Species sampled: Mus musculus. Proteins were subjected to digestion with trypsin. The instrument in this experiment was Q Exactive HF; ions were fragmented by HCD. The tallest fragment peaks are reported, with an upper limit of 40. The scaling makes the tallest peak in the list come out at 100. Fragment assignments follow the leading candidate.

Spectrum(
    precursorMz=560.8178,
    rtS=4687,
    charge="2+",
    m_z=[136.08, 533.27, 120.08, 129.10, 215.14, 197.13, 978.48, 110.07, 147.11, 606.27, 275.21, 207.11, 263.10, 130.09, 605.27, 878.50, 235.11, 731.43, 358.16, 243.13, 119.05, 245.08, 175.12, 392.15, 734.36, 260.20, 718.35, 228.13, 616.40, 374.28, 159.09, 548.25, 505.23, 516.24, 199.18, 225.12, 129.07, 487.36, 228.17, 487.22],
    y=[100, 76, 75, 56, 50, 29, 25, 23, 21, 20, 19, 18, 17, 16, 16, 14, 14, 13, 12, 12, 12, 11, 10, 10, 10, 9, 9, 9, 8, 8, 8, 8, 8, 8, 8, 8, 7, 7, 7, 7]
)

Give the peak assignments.
y1 +K (147.11) | y2 +K (275.21) | y3 +V (374.28) | y4 +L (487.36) | y5 +E (616.40) | y6 +D (731.43) | y7 +F (878.50) | b2 +EL (243.13) | b4 +FD (505.23) | y1-H2O (129.10) | y1-NH3 (130.09) | b2-H2O (225.12) | b4-H2O (487.22) | a2 (215.14) | internal DEL (358.16) | internal FDE (392.15) | imm. F (120.08)

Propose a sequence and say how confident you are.
#1 ELFDELVKK - 99%

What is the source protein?
Adenosine kinase (Adk, P55264), residues 63 to 71.